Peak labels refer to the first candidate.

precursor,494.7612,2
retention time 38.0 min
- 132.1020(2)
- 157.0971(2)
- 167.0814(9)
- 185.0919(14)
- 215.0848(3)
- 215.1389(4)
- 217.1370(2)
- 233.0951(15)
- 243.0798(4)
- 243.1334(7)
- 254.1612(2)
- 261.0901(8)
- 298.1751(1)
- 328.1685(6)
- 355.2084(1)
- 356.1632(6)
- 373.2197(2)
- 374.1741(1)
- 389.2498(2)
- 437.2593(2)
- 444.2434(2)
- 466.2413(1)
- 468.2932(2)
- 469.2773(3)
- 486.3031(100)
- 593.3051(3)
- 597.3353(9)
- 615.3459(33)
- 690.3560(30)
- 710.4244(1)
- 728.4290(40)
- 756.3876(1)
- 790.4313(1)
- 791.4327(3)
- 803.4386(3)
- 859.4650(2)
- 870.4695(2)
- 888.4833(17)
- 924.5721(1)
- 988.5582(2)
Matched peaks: y1 +L (132.1020), y3 +RT (389.2498), y4 +P (486.3031), y5 +E (615.3459), y6 +I (728.4290), y7 +M (859.4650), b2 +EM (261.0901), b3 +I (374.1741), y2-H2O (215.1389), y4-H2O (468.2932), y4-NH3 (469.2773), y5-H2O (597.3353), y6-H2O (710.4244), b2-H2O (243.0798), b3-H2O (356.1632), a2 (233.0951), internal IE (243.1334), internal PR (254.1612), internal PRT (355.2084)
Sequence: EMIEPRTL [very high, 99%]
Formula: C42H73N11O14S | Calculated mass: 987.5059 Da | Precursor error: +2.0 ppm | Explained intensity: 69% | Cleavages seen: 6 of 7 | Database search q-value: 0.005 | Precursor neutral mass: 987.508 Da | Order not fixed by the main ion series: R6-T7

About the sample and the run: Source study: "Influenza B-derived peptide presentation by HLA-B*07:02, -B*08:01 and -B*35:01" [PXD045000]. Organism of origin: Homo sapiens. Protease digestion: not performed. The data come from Q Exactive.